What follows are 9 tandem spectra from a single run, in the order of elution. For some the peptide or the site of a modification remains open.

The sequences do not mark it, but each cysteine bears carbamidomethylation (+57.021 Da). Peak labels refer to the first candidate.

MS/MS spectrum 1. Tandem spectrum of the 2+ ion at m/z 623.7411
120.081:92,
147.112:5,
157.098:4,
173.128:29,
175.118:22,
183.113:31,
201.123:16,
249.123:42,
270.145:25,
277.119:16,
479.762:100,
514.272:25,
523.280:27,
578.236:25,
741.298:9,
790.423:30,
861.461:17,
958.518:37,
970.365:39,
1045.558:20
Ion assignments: 120.081 is imm. F, 249.123 is a2, 970.365 is y8, 578.236 is y5, 277.119 is b2, 741.298 is y6
Peptide call: FEDNYGRCDA
How sure: 0.90
Matched intensity: 37%; Backbone bonds with an ion: 3 of 9

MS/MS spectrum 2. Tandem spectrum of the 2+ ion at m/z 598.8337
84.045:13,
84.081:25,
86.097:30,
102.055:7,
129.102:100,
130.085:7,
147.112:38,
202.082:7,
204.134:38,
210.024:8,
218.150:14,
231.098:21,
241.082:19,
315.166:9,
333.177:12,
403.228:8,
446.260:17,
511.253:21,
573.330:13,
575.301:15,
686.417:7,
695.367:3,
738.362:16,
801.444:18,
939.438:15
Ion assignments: 129.102 is y1-H2O, 147.112 is y1, 86.097 is imm. L/I, 84.081 is imm. K-NH3, 511.253 is b5, 801.444 is y8, 218.150 is y2, 573.330 is y6, 84.045 is a1, 403.228 is y4, 130.085 is y1-NH3, 686.417 is y7, 695.367 is b7
Peptide call: [-17.0265]-QGVKDIAVNAAK
How sure: 0.99
Matched intensity: 62%; Backbone bonds with an ion: 7 of 11

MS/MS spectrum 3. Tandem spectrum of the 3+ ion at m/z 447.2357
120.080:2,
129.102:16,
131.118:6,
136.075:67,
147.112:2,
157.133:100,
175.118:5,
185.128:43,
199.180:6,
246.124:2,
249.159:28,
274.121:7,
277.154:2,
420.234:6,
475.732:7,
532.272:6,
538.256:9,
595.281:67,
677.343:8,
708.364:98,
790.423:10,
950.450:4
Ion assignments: 136.075 is imm. Y, 249.159 is a2, 129.102 is y1-H2O, 790.423 is y7, 677.343 is y6, 475.732 is y8²⁺, 532.272 is y9²⁺, 950.450 is y8, 277.154 is b2, 147.112 is y1
Peptide call: YLLCLDDTAKK
How sure: 0.99
Matched intensity: 30%; Backbone bonds with an ion: 5 of 10

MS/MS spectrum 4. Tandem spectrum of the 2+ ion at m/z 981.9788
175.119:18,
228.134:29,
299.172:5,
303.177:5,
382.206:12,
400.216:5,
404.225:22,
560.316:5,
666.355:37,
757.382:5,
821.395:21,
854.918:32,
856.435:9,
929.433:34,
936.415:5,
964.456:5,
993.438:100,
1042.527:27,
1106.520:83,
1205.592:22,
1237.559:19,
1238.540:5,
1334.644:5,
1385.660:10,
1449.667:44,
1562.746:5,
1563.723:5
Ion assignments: 993.438 is y10, 1106.520 is y11, 1449.667 is y14, 228.134 is b2, 1042.527 is y11-CH4SO, 404.225 is y4, 1205.592 is y12, 821.395 is y8, 175.119 is y1, 382.206 is b4-H2O, 1385.660 is y14-CH4SO, 856.435 is b8, 299.172 is b3, 1334.644 is y13, 1562.746 is y15, 303.177 is y3, 400.216 is b4, 560.316 is y6, 936.415 is y9, 757.382 is b7
Peptide call: LNATLDEVLGDNM[+15.9949]GVTGAR isolated at M+1
How sure: 0.90
Matched intensity: 76%; Backbone bonds with an ion: 14 of 18

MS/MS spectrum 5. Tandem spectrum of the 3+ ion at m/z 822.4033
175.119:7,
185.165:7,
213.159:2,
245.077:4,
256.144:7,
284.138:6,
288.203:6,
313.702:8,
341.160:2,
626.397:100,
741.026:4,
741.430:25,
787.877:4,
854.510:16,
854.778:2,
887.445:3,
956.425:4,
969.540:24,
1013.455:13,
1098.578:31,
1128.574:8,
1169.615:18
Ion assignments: 626.397 is y5, 1098.578 is y9, 741.430 is y6, 969.540 is y8, 1169.615 is y10, 854.510 is y7, 1013.455 is b10, 313.702 is y5²⁺, 256.144 is internal-PW-CO, 175.119 is y1, 185.165 is a2, 288.203 is y2, 284.138 is internal-PW, 956.425 is b9, 245.077 is internal-DE, 341.160 is internal-GPW, 213.159 is b2
Peptide call: VLDEQGDAQGPWAEDIDPQILR
How sure: 0.99
Matched intensity: 93%; Backbone bonds with an ion: 11 of 21

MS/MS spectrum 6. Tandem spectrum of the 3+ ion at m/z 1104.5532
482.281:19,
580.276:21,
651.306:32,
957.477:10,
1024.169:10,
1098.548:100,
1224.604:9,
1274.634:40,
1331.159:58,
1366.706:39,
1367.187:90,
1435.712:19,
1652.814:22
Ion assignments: 1098.548 is p-H2O³⁺, 1331.159 is y24²⁺, 1274.634 is y23²⁺, 1366.706 is y25²⁺, 651.306 is b6, 1652.814 is y14, 580.276 is b5, 482.281 is y4
Peptide call: EIAEHALTATVVASEHEDLCQQVQAVLHGR
How sure: 0.60

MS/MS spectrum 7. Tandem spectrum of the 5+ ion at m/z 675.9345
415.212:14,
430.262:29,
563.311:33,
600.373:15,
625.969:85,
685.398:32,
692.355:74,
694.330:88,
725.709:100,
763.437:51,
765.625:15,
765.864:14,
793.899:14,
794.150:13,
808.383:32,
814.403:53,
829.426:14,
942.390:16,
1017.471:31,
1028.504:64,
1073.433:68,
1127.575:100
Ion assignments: 725.709 is y20³⁺, 694.330 is y13²⁺, 625.969 is b17³⁺, 692.355 is y6, 1073.433 is b10, 563.311 is y5, 808.383 is y15²⁺, 1017.471 is y9, 942.390 is b9, 415.212 is y7²⁺
Peptide call: GFLDHGDEAMKPLVLHDIAEAVGMHESTISR
How sure: 0.90
Matched intensity: 57%; Backbone bonds with an ion: 10 of 30

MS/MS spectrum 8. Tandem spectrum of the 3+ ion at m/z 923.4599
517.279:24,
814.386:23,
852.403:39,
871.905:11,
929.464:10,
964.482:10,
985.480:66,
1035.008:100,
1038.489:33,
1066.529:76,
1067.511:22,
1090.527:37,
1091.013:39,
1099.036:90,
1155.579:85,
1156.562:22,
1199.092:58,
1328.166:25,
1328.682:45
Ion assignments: 1035.008 is y17²⁺, 1099.036 is y18²⁺, 1155.579 is y19²⁺, 985.480 is y16²⁺, 1199.092 is y20²⁺, 1090.527 is y18-NH3²⁺, 517.279 is y4, 814.386 is y13²⁺, 871.905 is y14²⁺
Peptide call: VGNTSLQVQVDVFVENMYLDGRER
How sure: 0.90
Matched intensity: 61%; Backbone bonds with an ion: 8 of 23

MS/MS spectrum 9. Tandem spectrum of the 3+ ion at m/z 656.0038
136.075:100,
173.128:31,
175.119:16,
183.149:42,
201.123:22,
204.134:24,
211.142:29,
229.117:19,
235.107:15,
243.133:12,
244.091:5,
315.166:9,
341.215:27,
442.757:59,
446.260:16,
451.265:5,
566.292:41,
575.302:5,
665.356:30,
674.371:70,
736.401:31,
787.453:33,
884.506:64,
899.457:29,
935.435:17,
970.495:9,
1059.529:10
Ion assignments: 674.371 is y6, 884.506 is y8, 442.757 is y8²⁺, 787.453 is y7, 204.134 is y2, 935.435 is b8, 446.260 is y4, 315.166 is y3-H2O, 575.302 is y5
Peptide call: ASQFCLLDFPIVELEGK
How sure: 0.90
Matched intensity: 39%; Backbone bonds with an ion: 7 of 16

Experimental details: Sample species: Pseudomonas putida KT2440. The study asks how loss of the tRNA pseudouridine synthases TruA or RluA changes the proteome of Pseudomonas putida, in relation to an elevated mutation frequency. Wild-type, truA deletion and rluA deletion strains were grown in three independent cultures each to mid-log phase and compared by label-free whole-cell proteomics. Sample conditions: strain: PaW85 (KT2440 isogenic); material: whole cells; genotype: wild type; medium: M9 glucose + casamino acids; time: mid-log phase. The peptides come from proteins digested with trypsin. Acquired on LTQ Orbitrap XL.